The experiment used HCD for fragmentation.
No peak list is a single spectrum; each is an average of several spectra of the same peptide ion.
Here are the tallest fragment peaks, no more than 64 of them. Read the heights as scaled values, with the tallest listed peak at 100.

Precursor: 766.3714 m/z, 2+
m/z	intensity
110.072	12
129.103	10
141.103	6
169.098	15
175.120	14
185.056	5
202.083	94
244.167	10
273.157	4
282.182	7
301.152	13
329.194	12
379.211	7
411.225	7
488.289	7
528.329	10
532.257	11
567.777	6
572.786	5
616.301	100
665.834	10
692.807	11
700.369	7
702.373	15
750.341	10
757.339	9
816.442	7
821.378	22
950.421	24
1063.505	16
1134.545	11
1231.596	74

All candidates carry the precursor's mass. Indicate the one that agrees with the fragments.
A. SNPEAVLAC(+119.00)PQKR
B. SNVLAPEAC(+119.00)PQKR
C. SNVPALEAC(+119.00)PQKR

Option C, SNVPALEAC(+119.00)PQKR. Number of matched b and y ions: 6 for A, 10 for B and 14 for C.

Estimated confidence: near certain
Peak labels: 175.120 -> y1, 528.329 -> y4, 750.341 -> y5, 821.378 -> y6, 950.421 -> y7, 1063.505 -> y8, 532.257 -> y8(2+), 1134.545 -> y9, 567.777 -> y9(2+), 1231.596 -> y10, 616.301 -> y10(2+), 665.834 -> y11(2+), 202.083 -> b2, 301.152 -> b3, 185.056 -> b2-NH3, 273.157 -> a3, 141.103 -> int(PA-CO), 169.098 -> int(PA), 282.182 -> int(PAL), 411.225 -> int(PALE)